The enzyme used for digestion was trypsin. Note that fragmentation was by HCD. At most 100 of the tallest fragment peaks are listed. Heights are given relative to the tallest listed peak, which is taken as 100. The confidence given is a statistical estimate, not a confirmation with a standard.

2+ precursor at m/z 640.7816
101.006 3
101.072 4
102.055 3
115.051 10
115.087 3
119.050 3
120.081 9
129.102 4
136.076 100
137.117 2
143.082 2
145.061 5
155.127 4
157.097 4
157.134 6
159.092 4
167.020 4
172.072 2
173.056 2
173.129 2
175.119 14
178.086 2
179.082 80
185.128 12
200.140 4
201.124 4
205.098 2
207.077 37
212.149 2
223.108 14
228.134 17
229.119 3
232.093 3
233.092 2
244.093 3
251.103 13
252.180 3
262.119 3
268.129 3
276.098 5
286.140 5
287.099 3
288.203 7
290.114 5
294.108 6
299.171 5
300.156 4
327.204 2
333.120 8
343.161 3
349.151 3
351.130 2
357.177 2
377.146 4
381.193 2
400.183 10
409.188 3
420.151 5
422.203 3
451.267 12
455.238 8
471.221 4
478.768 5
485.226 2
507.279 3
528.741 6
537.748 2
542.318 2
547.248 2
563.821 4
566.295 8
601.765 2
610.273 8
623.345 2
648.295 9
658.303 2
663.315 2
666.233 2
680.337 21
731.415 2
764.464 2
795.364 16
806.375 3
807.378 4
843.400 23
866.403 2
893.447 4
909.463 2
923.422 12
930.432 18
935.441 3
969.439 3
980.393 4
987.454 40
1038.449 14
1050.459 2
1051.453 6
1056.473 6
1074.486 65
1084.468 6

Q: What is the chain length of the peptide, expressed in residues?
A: It has 10 residues.

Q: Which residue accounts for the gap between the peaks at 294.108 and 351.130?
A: The gap is 57.022, which matches glycine (G), residue mass 57.021.

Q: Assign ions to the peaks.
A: imm. Y 136.076; SG internal 145.061; y1 175.119; a1 179.082; b1 207.077; SY-CO internal 223.108; SGS internal 232.093; SY-H2O internal 233.092; SY internal 251.103; b2-H2O 276.098; y2 288.203; b2 294.108; b3-H2O 333.120; b3 351.130; b4-H2O 420.151; y6²⁺ 422.203; y3 451.267; y8-H2O²⁺ 485.226; y9-H2O²⁺ 528.741; y9²⁺ 537.748; y4 566.295; y5-NH3 663.315; y5 680.337; y6 843.400; y7 930.432; y8-H2O 969.439; y8 987.454; y9-H2O 1056.473; y9 1074.486

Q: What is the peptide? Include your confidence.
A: [Carbamyl]-YSGSYNDYLR
Confidence: very strong